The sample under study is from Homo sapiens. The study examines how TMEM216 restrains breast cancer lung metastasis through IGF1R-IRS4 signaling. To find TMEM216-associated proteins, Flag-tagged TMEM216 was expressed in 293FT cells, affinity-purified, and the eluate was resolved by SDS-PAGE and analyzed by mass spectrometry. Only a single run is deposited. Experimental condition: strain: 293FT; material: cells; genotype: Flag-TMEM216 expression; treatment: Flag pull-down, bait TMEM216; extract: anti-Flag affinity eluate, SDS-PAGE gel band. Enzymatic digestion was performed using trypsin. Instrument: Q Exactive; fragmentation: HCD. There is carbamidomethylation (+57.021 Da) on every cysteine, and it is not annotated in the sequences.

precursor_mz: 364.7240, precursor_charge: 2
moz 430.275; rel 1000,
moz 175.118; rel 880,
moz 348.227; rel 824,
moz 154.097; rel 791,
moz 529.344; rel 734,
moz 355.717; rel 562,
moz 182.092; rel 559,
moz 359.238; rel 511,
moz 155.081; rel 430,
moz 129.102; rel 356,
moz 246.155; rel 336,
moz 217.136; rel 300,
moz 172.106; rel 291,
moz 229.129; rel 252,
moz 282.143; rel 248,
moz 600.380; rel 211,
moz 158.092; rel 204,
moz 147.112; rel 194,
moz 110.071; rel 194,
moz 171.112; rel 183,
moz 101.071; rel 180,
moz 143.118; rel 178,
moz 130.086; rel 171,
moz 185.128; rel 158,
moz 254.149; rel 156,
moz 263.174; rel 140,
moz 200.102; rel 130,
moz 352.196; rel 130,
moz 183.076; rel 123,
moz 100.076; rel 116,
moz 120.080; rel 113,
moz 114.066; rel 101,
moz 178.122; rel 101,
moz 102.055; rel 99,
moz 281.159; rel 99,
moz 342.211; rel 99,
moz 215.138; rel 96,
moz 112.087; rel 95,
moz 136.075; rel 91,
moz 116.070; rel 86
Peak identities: 175.118 = y1 +R, 246.155 = y2 +A, 359.238 = y3 +L, 430.275 = y4 +A, 529.344 = y5 +V, 600.380 = y6 +A, 200.102 = b2 +QA, 158.092 = y1-NH3, 229.129 = y2-NH3, 342.211 = y3-NH3, 182.092 = b2-H2O, 183.076 = b2-NH3, 281.159 = b3-H2O, 282.143 = b3-NH3, 352.196 = b4-H2O, 101.071 = a1, 172.106 = a2, 355.717 = precursor-H2O²⁺, 143.118 = AV-CO internal, 171.112 = AV internal, 185.128 = AL internal, 112.087 = imm. R-NH3
Candidate sequences: {"QAVALAR": "99%"}
Mass error: -0.9 ppm | Bonds covered: 6 of 6 | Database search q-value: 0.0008 | Measured neutral mass: 727.433 Da